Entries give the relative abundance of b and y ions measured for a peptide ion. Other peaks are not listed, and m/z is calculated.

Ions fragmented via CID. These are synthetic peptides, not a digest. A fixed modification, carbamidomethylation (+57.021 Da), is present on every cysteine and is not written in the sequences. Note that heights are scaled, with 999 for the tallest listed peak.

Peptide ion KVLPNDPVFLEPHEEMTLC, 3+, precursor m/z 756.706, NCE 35
<p m="228.171" h="1"/> (b2)
<p m="292.133" h="31"/> (y2)
<p m="334.192" h="1"/> (b6 2+)
<p m="341.255" h="6"/> (b3)
<p m="382.719" h="1"/> (b7 2+)
<p m="393.180" h="15"/> (y3)
<p m="432.253" h="1"/> (b8 2+)
<p m="438.307" h="1"/> (b4)
<p m="460.186" h="1"/> (y7 2+)
<p m="505.787" h="7"/> (b9 2+)
<p m="508.712" h="7"/> (y8 2+)
<p m="524.221" h="7"/> (y4)
<p m="552.350" h="1"/> (b5)
<p m="562.329" h="25"/> (b10 2+)
<p m="573.234" h="6"/> (y9 2+)
<p m="626.850" h="39"/> (b11 2+)
<p m="629.776" h="9"/> (y10 2+)
<p m="667.377" h="20"/> (b6)
<p m="703.310" h="20"/> (y11 2+)
<p m="743.906" h="5"/> (b13 2+)
<p m="782.306" h="2"/> (y6)
<p m="801.371" h="7"/> (y13 2+)
<p m="808.428" h="10"/> (b14 2+)
<p m="858.884" h="1"/> (y14 2+)
<p m="863.499" h="13"/> (b8)
<p m="872.949" h="25"/> (b15 2+)
<p m="919.365" h="1"/> (y7)
<p m="938.469" h="127"/> (b16 2+)
<p m="964.432" h="7"/> (y16 2+)
<p m="988.993" h="235"/> (b17 2+)
<p m="1010.567" h="12"/> (b9)
<p m="1016.418" h="34"/> (y8)
<p m="1020.974" h="3"/> (y17 2+)
<p m="1045.535" h="999"/> (b18 2+)
<p m="1070.508" h="2"/> (y18 2+)
<p m="1123.651" h="6"/> (b10)
<p m="1145.460" h="13"/> (y9)
<p m="1252.694" h="7"/> (b11)
<p m="1258.544" h="3"/> (y10)
<p m="1405.613" h="3"/> (y11)
<p m="1486.805" h="1"/> (b13)

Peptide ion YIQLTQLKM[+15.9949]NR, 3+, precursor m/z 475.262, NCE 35
<p m="175.119" h="1"/> (y1)
<p m="277.155" h="103"/> (b2)
<p m="282.650" h="2"/> (y4 2+)
<p m="289.162" h="1"/> (y2)
<p m="339.192" h="4"/> (y5 2+)
<p m="403.221" h="7"/> (y6 2+)
<p m="405.213" h="33"/> (b3)
<p m="436.197" h="3"/> (y3)
<p m="453.745" h="77"/> (y7 2+)
<p m="510.287" h="157"/> (y8 2+)
<p m="518.297" h="9"/> (b4)
<p m="564.292" h="3"/> (y4)
<p m="568.313" h="1"/> (b9 2+)
<p m="574.316" h="999"/> (y9 2+)
<p m="619.345" h="2"/> (b5)
<p m="630.858" h="51"/> (y10 2+)
<p m="677.376" h="1"/> (y5)
<p m="747.404" h="1"/> (b6)
<p m="860.488" h="1"/> (b7)
<p m="906.483" h="1"/> (y7)

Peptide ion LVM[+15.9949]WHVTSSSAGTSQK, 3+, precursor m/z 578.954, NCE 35
<p m="213.160" h="67"/> (b2)
<p m="232.129" h="4"/> (y4 2+)
<p m="275.171" h="6"/> (y2)
<p m="296.158" h="13"/> (y6 2+)
<p m="339.674" h="21"/> (y7 2+)
<p m="342.170" h="22"/> (b5 2+)
<p m="360.195" h="28"/> (b3)
<p m="362.203" h="56"/> (y3)
<p m="383.190" h="23"/> (y8 2+)
<p m="391.705" h="50"/> (b6 2+)
<p m="426.707" h="21"/> (y9 2+)
<p m="442.228" h="83"/> (b7 2+)
<p m="463.251" h="45"/> (y4)
<p m="485.744" h="210"/> (b8 2+)
<p m="520.273" h="351"/> (y5)
<p m="526.765" h="31"/> (y11 2+)
<p m="529.260" h="73"/> (b9 2+)
<p m="546.274" h="67"/> (b4)
<p m="572.776" h="294"/> (b10 2+)
<p m="591.310" h="119"/> (y6)
<p m="595.294" h="35"/> (y12 2+)
<p m="608.295" h="100"/> (b11 2+)
<p m="636.806" h="21"/> (b12 2+)
<p m="678.342" h="116"/> (y7)
<p m="683.333" h="51"/> (b5)
<p m="687.330" h="31"/> (b13 2+)
<p m="688.334" h="171"/> (y13 2+)
<p m="730.846" h="37"/> (b14 2+)
<p m="761.851" h="999"/> (y14 2+)
<p m="765.374" h="73"/> (y8)
<p m="782.402" h="45"/> (b6)
<p m="794.875" h="40"/> (b15 2+)
<p m="811.386" h="117"/> (y15 2+)
<p m="852.406" h="102"/> (y9)
<p m="883.449" h="41"/> (b7)
<p m="953.453" h="50"/> (y10)
<p m="970.482" h="21"/> (b8)
<p m="1052.522" h="10"/> (y11)
<p m="1057.514" h="16"/> (b9)
<p m="1144.546" h="4"/> (b10)
<p m="1189.581" h="3"/> (y12)
<p m="1215.583" h="2"/> (b11)
<p m="1272.604" h="1"/> (b12)
<p m="1460.684" h="1"/> (b14)

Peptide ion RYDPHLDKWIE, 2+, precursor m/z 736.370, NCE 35
<p m="261.145" h="13"/> (y2)
<p m="320.172" h="25"/> (b2)
<p m="335.159" h="5"/> (b5 2+)
<p m="402.219" h="1"/> (y6 2+)
<p m="435.199" h="999"/> (b3)
<p m="447.224" h="32"/> (y3)
<p m="449.214" h="14"/> (b7 2+)
<p m="513.262" h="58"/> (b8 2+)
<p m="519.274" h="3"/> (y8 2+)
<p m="575.319" h="106"/> (y4)
<p m="606.301" h="387"/> (b9 2+)
<p m="658.320" h="4"/> (y10 2+)
<p m="662.844" h="682"/> (b10 2+)
<p m="669.310" h="73"/> (b5)
<p m="690.346" h="71"/> (y5)
<p m="782.394" h="105"/> (b6)
<p m="803.430" h="36"/> (y6)
<p m="897.421" h="175"/> (b7)
<p m="940.489" h="5"/> (y7)
<p m="1025.516" h="157"/> (b8)
<p m="1037.542" h="879"/> (y8)
<p m="1152.568" h="7"/> (y9)
<p m="1211.596" h="11"/> (b9)
<p m="1315.632" h="3"/> (y10)
<p m="1324.680" h="1"/> (b10)

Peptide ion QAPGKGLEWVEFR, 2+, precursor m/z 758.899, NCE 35
<p m="270.150" h="10"/> (b6 2+)
<p m="297.156" h="9"/> (b3)
<p m="322.187" h="136"/> (y2)
<p m="354.177" h="8"/> (b4)
<p m="391.214" h="5"/> (b8 2+)
<p m="433.214" h="6"/> (y6 2+)
<p m="451.230" h="40"/> (y3)
<p m="482.272" h="26"/> (b5)
<p m="484.253" h="10"/> (b9 2+)
<p m="518.267" h="9"/> (y8 2+)
<p m="539.294" h="7"/> (b6)
<p m="550.298" h="41"/> (y4)
<p m="582.314" h="79"/> (y9 2+)
<p m="598.309" h="23"/> (b11 2+)
<p m="610.825" h="24"/> (y10 2+)
<p m="652.378" h="37"/> (b7)
<p m="659.351" h="999"/> (y11 2+)
<p m="671.843" h="20"/> (b12 2+)
<p m="694.870" h="159"/> (y12 2+)
<p m="736.378" h="247"/> (y5)
<p m="781.420" h="11"/> (b8)
<p m="865.420" h="56"/> (y6)
<p m="967.500" h="9"/> (b9)
<p m="978.504" h="29"/> (y7)
<p m="1035.526" h="222"/> (y8)
<p m="1066.568" h="10"/> (b10)
<p m="1163.621" h="9"/> (y9)
<p m="1195.611" h="25"/> (b11)
<p m="1220.642" h="16"/> (y10)
<p m="1317.695" h="99"/> (y11)
<p m="1342.679" h="14"/> (b12)
<p m="1388.732" h="15"/> (y12)

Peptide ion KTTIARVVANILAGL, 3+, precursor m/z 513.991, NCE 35
<p m="166.102" h="3"/> (b3 2+)
<p m="189.123" h="128"/> (y2)
<p m="222.644" h="3"/> (b4 2+)
<p m="230.150" h="25"/> (b2)
<p m="258.163" h="11"/> (b5 2+)
<p m="260.160" h="102"/> (y3)
<p m="331.198" h="7"/> (b3)
<p m="336.214" h="6"/> (b6 2+)
<p m="373.245" h="50"/> (y4)
<p m="435.282" h="95"/> (b8 2+)
<p m="444.282" h="20"/> (b4)
<p m="486.329" h="574"/> (y5)
<p m="515.319" h="1"/> (b5)
<p m="527.822" h="80"/> (b10 2+)
<p m="548.846" h="26"/> (y11 2+)
<p m="584.364" h="137"/> (b11 2+)
<p m="605.388" h="12"/> (y12 2+)
<p m="640.906" h="334"/> (b12 2+)
<p m="671.409" h="14"/> (y7)
<p m="671.420" h="14"/> (b6)
<p m="676.425" h="999"/> (b13 2+)
<p m="704.935" h="851"/> (b14 2+)
<p m="770.477" h="4"/> (y8)
<p m="770.488" h="4"/> (b7)
<p m="869.545" h="8"/> (y9)
<p m="869.557" h="8"/> (b8)
<p m="940.594" h="1"/> (b9)
<p m="1025.647" h="1"/> (y10)
<p m="1054.637" h="3"/> (b10)
<p m="1096.684" h="1"/> (y11)
<p m="1280.805" h="1"/> (b12)

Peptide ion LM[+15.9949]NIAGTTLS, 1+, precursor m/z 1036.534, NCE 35
<p m="320.182" h="2"/> (y3)
<p m="375.170" h="68"/> (b3)
<p m="421.229" h="4"/> (y4)
<p m="478.251" h="73"/> (y5)
<p m="488.254" h="127"/> (b4)
<p m="549.288" h="93"/> (y6)
<p m="559.291" h="140"/> (b5)
<p m="616.312" h="70"/> (b6)
<p m="662.372" h="46"/> (y7)
<p m="717.360" h="209"/> (b7)
<p m="776.415" h="73"/> (y8)
<p m="818.408" h="341"/> (b8)
<p m="923.450" h="14"/> (y9)
<p m="931.492" h="999"/> (b9)

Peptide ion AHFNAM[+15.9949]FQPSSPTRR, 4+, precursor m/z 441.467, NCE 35
<p m="166.114" h="1"/> (y2 2+)
<p m="175.119" h="6"/> (y1)
<p m="178.589" h="1"/> (b3 2+)
<p m="209.103" h="7"/> (b2)
<p m="235.133" h="2"/> (y6 3+)
<p m="265.164" h="2"/> (y4 2+)
<p m="267.484" h="38"/> (y7 3+)
<p m="271.130" h="9"/> (b5 2+)
<p m="310.170" h="13"/> (y8 3+)
<p m="344.647" h="135"/> (b6 2+)
<p m="352.196" h="13"/> (y6 2+)
<p m="356.172" h="6"/> (b3)
<p m="359.193" h="67"/> (y9 3+)
<p m="400.722" h="999"/> (y7 2+)
<p m="408.205" h="66"/> (y10 3+)
<p m="418.181" h="130"/> (b7 2+)
<p m="431.884" h="87"/> (y11 3+)
<p m="432.268" h="87"/> (y3)
<p m="464.752" h="88"/> (y8 2+)
<p m="470.215" h="26"/> (b4)
<p m="482.211" h="255"/> (b8 2+)
<p m="518.921" h="7"/> (y13 3+)
<p m="529.320" h="7"/> (y4)
<p m="530.249" h="17"/> (b14 3+)
<p m="530.737" h="17"/> (b9 2+)
<p m="538.286" h="303"/> (y9 2+)
<p m="541.252" h="61"/> (b5)
<p m="564.607" h="1"/> (y14 3+)
<p m="611.803" h="26"/> (y10 2+)
<p m="616.353" h="3"/> (y5)
<p m="617.769" h="5"/> (b11 2+)
<p m="647.322" h="2"/> (y11 2+)
<p m="666.296" h="1"/> (b12 2+)
<p m="688.287" h="88"/> (b6)
<p m="794.870" h="1"/> (b14 2+)
<p m="800.437" h="2"/> (y7)
<p m="835.356" h="8"/> (b7)
<p m="846.407" h="1"/> (y14 2+)
<p m="963.414" h="4"/> (b8)

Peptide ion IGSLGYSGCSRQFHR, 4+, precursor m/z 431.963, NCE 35
<p m="171.113" h="104"/> (b2)
<p m="175.119" h="36"/> (y1)
<p m="196.440" h="3"/> (y4 3+)
<p m="230.127" h="16"/> (y3 2+)
<p m="248.474" h="1"/> (y5 3+)
<p m="258.145" h="56"/> (b3)
<p m="277.484" h="11"/> (y6 3+)
<p m="294.156" h="5"/> (y4 2+)
<p m="312.178" h="14"/> (y2)
<p m="330.828" h="114"/> (y7 3+)
<p m="349.835" h="160"/> (y8 3+)
<p m="371.229" h="63"/> (b4)
<p m="372.207" h="22"/> (y5 2+)
<p m="378.846" h="773"/> (y9 3+)
<p m="415.723" h="189"/> (y6 2+)
<p m="452.207" h="235"/> (y11 3+)
<p m="459.246" h="20"/> (y3)
<p m="489.902" h="251"/> (y12 3+)
<p m="495.738" h="208"/> (y7 2+)
<p m="517.577" h="25"/> (b14 3+)
<p m="518.913" h="444"/> (y13 3+)
<p m="524.249" h="999"/> (y8 2+)
<p m="537.920" h="658"/> (y14 3+)
<p m="567.765" h="756"/> (y9 2+)
<p m="569.769" h="44"/> (b11 2+)
<p m="587.305" h="12"/> (y4)
<p m="591.314" h="116"/> (b6)
<p m="633.798" h="15"/> (b12 2+)
<p m="649.296" h="132"/> (y10 2+)
<p m="677.807" h="488"/> (y11 2+)
<p m="678.346" h="488"/> (b7)
<p m="707.333" h="3"/> (b13 2+)
<p m="734.349" h="38"/> (y12 2+)
<p m="735.367" h="16"/> (b8)
<p m="743.406" h="1"/> (y5)
<p m="806.376" h="1"/> (y14 2+)
<p m="830.438" h="1"/> (y6)
<p m="895.398" h="1"/> (b9)